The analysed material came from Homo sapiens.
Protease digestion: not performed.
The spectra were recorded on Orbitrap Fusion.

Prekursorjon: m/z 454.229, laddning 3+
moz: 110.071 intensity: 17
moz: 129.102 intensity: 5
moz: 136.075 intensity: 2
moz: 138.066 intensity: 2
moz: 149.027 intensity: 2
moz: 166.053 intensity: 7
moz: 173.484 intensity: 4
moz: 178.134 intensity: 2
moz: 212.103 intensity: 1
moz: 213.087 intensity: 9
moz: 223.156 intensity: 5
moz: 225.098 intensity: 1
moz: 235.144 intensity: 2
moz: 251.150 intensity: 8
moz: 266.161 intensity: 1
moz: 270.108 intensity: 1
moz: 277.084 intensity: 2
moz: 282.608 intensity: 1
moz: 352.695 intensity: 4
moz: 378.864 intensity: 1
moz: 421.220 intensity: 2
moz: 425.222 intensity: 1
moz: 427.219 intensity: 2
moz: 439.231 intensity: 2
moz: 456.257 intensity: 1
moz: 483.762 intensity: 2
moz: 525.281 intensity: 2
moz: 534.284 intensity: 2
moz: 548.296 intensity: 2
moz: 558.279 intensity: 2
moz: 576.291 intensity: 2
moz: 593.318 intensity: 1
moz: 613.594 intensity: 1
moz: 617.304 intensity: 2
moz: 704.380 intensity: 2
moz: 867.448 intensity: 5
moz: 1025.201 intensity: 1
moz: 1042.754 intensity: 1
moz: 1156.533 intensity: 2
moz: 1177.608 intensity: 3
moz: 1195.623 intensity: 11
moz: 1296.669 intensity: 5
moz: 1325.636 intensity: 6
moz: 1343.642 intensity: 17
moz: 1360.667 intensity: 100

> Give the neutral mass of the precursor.
The expression (m/z − 1.00728) × 3 evaluates to 1359.665 Da.

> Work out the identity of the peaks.
166.053 (y1), 251.150 (b2), 439.231 (b4), 576.291 (b5), 704.380 (b6), 352.695 (b6++), 867.448 (b7), 483.762 (b8++), 534.284 (b9++), 1195.623 (b10), 277.084 (y2-NH3), 421.220 (b4-H2O), 558.279 (b5-H2O), 425.222 (b7-H2O++), 525.281 (b9-H2O++), 1177.608 (b10-H2O), 223.156 (a2), 548.296 (a5), 1360.667 (precursor), 110.071 (imm(H)), 136.075 (imm(Y))

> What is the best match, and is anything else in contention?
HLTSHKYVTQM[Oxidation] (confident, 99%)